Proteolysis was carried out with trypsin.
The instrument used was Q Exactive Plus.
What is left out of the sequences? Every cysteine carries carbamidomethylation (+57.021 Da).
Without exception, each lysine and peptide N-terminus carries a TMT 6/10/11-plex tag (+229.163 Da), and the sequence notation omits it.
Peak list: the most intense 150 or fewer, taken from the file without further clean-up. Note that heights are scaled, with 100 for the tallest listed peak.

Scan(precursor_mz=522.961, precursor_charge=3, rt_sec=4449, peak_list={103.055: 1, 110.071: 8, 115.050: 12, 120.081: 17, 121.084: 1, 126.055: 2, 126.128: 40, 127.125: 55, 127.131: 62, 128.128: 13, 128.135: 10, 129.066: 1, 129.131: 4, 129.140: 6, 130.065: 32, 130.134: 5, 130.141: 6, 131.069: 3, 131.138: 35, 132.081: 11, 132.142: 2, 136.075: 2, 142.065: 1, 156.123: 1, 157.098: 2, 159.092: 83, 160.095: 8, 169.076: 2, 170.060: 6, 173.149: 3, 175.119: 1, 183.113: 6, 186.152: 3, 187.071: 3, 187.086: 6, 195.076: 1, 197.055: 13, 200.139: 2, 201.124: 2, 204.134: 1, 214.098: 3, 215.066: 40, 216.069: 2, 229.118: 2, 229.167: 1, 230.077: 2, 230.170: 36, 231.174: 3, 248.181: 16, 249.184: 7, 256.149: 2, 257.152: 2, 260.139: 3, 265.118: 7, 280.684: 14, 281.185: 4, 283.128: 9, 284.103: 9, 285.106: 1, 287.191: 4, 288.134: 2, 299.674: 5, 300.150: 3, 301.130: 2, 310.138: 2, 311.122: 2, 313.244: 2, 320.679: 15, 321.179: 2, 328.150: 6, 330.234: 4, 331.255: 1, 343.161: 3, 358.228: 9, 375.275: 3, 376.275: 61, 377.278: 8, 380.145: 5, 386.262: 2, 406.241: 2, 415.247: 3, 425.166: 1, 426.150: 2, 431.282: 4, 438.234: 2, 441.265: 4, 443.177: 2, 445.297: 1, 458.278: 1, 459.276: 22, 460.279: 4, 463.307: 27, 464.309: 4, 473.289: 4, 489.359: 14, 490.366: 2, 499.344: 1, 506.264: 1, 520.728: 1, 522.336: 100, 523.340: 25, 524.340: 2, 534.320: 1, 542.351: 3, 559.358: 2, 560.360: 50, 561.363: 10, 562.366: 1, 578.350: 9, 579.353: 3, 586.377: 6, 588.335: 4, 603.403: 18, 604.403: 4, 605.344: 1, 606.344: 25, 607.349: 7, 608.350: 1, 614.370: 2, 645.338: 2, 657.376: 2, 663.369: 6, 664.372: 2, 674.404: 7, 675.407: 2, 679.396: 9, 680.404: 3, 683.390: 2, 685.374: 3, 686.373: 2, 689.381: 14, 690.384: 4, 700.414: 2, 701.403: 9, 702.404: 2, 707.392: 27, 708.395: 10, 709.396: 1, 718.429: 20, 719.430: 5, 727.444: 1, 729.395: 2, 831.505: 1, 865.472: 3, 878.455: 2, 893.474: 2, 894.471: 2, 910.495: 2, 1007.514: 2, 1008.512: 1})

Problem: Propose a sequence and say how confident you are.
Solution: GATFTWNPSK
Confidence: secure, 99%
Alternatives: none

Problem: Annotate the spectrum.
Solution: 159.092: imm. W; 127.131: reporter; 376.275: y1; 127.125: reporter; 560.360: y3; 126.128: reporter; 230.170: whole tag; 131.138: reporter; 707.392: b5; 463.307: y2; 606.344: b4; 459.276: b3; 120.081: imm. F; 280.684: y3++; 689.381: b5-H2O; 128.128: reporter; 561.363: y3 iso1; 128.135: reporter; 708.395: b5 iso1; 679.396: a5; 578.350: a4; 358.228: b2; 160.095: imm. W iso1; 377.278: y1 iso1; 674.404: y4; 607.349: b4 iso1; 130.141: reporter; 129.140: reporter; 130.134: reporter; 431.282: a3; 690.384: b5-H2O iso1; 281.185: y3++ iso1; 330.234: a2; 464.309: y2 iso1; 287.191: b1; 129.131: reporter; 441.265: b3-H2O; 460.279: b3 iso1; 588.335: b4-H2O; 231.174: whole tag iso1; 579.353: a4 iso1; 865.472: a6; 542.351: y3-H2O; 680.404: a5 iso1; 260.139: internal TW-CO; 893.474: b6; 657.376: y4-NH3; 132.142: reporter iso1; 301.130: internal WN; 675.407: y4 iso1; 894.471: b6 iso1; 1007.514: b7; 288.134: internal TW; 562.366: y3 iso2; 608.350: b4 iso2; 445.297: y2-H2O; 1008.512: b7 iso1; 121.084: imm. F iso1; 709.396: b5 iso2